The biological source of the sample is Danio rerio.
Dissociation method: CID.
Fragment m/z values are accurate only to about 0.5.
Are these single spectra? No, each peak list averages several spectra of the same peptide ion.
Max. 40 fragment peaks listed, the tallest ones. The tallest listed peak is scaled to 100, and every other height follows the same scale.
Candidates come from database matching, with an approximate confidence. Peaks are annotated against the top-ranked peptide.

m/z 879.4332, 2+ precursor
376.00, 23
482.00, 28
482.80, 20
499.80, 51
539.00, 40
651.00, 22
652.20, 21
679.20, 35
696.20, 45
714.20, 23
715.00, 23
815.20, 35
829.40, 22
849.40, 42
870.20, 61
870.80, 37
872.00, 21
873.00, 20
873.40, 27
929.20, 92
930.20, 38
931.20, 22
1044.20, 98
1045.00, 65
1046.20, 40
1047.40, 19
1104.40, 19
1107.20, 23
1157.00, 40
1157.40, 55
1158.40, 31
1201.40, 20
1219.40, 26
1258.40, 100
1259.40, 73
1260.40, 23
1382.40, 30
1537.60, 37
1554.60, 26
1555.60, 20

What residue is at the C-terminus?
The residue is lysine (K).

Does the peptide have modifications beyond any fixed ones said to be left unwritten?
No, none to report.

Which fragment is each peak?
y4: 376.00
y5: 539.00
y7: 815.20
y9: 929.20
y10: 1044.20
y11: 1157.40
y12: 1258.40
b7: 714.20
b12: 1219.40
b13: 1382.40
b15: 1554.60
b5-18: 482.00
b7-18: 696.20
b12-18: 1201.40
prec-18^2: 870.20
y9+i: 930.20
y10+i: 1045.00
y11+i: 1158.40
y12+i: 1259.40
b15+i: 1555.60

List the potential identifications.
EADAITLDGGYIYTAGK
Certainty: 0.99

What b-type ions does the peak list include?
b7, b12, b13 and b15.

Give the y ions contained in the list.
y4, y5, y7, y9, y10, y11 and y12.

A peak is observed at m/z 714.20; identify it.
m/z 714.20 is b7: the first 7 residues (EADAITL), charge 1+.